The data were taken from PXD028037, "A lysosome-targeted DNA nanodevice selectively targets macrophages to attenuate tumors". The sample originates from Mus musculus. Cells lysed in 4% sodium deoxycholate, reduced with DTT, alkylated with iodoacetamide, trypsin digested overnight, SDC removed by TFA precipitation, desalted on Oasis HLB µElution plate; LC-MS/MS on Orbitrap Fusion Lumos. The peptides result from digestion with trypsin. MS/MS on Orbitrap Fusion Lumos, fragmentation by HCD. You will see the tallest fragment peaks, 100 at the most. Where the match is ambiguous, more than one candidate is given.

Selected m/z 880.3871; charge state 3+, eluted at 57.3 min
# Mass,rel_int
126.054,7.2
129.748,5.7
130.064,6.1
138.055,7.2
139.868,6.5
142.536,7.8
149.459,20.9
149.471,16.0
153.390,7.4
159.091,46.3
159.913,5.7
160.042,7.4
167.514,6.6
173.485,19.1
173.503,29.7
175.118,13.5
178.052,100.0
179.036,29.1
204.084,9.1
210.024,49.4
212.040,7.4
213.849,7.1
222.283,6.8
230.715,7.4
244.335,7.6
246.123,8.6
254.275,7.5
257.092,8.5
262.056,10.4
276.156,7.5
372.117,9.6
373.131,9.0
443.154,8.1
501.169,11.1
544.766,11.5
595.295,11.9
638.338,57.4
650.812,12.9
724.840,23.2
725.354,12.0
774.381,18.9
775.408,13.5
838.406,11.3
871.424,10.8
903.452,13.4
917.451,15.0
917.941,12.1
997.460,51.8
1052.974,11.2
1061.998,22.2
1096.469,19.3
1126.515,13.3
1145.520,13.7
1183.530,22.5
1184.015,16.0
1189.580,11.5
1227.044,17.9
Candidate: WSDEQC[Carbamidomethyl]ASQVMQTGQQHPQTHR (prob. 0.99)
PTMs: carbamidomethylation on C6
Calculated monoisotopic mass: 2638.1401 Da
Matched intensity: 40%
Backbone bonds with an ion: 13 of 21
Organism: Mus musculus
Precursor neutral mass: 2638.139 Da
Order not shown by the fragments: D3-Q5, A7-S8, M11-Q12, G14-Q15, P18-H21
Matched peaks:
* 638.338 = y5
* 997.460 = y17^2+
* 159.091 = immonium W
* 724.840 = y12^2+
* 1183.530 = y20^2+
* 774.381 = y13^2+
* 1227.044 = y21^2+
* 917.451 = y16^2+
* 175.118 = y1
* 775.408 = y6
* 903.452 = y7
* 650.812 = y11-NH3^2+
* 595.295 = y10^2+
* 1189.580 = y10
* 544.766 = y9^2+
* 838.406 = y14^2+
* 1052.974 = y18-NH3^2+
* 246.123 = a2